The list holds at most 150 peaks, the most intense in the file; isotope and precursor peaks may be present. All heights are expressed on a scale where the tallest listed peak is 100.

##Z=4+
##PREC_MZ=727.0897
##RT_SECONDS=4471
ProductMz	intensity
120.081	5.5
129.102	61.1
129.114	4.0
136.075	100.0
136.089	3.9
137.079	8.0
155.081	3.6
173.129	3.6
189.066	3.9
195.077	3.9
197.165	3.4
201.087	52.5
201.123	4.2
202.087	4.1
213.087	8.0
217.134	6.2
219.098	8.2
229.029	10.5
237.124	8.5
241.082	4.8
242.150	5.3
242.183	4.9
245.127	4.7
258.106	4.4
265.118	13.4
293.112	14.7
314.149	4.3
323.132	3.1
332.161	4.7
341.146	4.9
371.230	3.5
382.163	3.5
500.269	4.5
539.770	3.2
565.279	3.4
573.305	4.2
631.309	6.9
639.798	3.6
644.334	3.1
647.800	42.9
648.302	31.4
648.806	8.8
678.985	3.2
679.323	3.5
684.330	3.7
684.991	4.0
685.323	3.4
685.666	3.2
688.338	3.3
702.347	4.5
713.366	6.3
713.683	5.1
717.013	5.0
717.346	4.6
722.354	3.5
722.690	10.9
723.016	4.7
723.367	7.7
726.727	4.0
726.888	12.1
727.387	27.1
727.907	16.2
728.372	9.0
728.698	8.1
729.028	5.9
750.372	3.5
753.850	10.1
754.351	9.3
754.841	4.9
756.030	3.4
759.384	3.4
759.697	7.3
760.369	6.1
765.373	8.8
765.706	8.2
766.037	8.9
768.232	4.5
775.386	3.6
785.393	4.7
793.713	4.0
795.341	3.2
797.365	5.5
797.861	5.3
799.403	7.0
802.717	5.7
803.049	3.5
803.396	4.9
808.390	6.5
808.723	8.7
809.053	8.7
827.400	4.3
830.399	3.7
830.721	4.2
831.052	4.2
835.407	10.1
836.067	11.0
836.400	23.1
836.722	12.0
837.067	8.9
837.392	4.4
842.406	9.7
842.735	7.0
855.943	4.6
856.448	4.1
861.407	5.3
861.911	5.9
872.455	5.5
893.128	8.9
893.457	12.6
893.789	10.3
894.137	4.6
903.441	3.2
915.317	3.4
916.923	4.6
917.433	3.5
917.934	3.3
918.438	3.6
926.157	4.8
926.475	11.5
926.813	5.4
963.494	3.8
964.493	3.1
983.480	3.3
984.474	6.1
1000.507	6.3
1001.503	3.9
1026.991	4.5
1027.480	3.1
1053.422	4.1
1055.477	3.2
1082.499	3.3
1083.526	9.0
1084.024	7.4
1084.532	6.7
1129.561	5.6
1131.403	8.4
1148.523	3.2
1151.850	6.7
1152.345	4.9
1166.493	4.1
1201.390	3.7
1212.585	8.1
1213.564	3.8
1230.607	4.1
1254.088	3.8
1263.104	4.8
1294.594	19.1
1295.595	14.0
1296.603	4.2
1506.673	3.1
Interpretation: KLEEMGFKDTDPDSKPFSLQETYEA [0.99]
Modifications: none
Theoretical neutral mass: 2904.3375 Da
Precursor mass error: -2.7 ppm
Bond coverage: 19 of 24
Order not shown by the fragments: K1-L2, T10-D11, P12-D13, P16-F17, E24-A25
Annotation: 120.08 imm F, 136.08 imm Y, 137.08 imm Y 13C, 173.13 SL-CO internal, 201.09 y2-H2O, 201.12 SL internal, 213.09 DP internal, 217.13 PF-CO internal, 219.10 y2, 237.12 TY-CO internal, 242.15 LQ internal, 242.18 b2, 245.13 PF internal, 265.12 TY internal, 293.11 YE internal, 314.15 PFS-H2O internal, 332.16 PFS internal, 371.23 b3, 382.16 y3, 500.27 b4, 539.77 b9²⁺, 573.31 PFSLQ internal, 631.31 b5, 647.80 b11²⁺, 648.30 b11²⁺ 13C, 648.81 b11²⁺ 13C2, 684.99 b18³⁺, 685.32 b18³⁺ 13C, 688.34 b6, 702.35 PFSLQE internal, 722.69 b19³⁺, 753.85 b13²⁺, 754.35 b13²⁺ 13C, 765.37 b20³⁺, 765.71 b20³⁺ 13C, 766.04 b20³⁺ 13C2, 797.37 b14²⁺, 797.86 b14²⁺ 13C, 808.39 b21³⁺, 808.72 b21³⁺ 13C, 809.05 b21³⁺ 13C2, 835.41 b7, 861.41 b15²⁺, 861.91 b15²⁺ 13C, 963.49 b8, 964.49 b8 13C, 983.48 b17²⁺, 1026.99 b18²⁺, 1083.53 b19²⁺, 1084.02 b19²⁺ 13C, 1084.53 b19²⁺ 13C2, 1254.09 b22-NH3²⁺, 1294.59 b11, 1295.60 b11 13C, 1296.60 b11 13C2, 1506.67 b13

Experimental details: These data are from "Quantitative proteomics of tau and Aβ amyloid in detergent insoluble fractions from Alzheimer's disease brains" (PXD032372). This one is from Homo sapiens. The sample: material: frontal cortex; clinical group: Alzheimer's disease. Digestion: Lys-N. Spectra were acquired by HCD fragmentation; the instrument was Orbitrap Eclipse.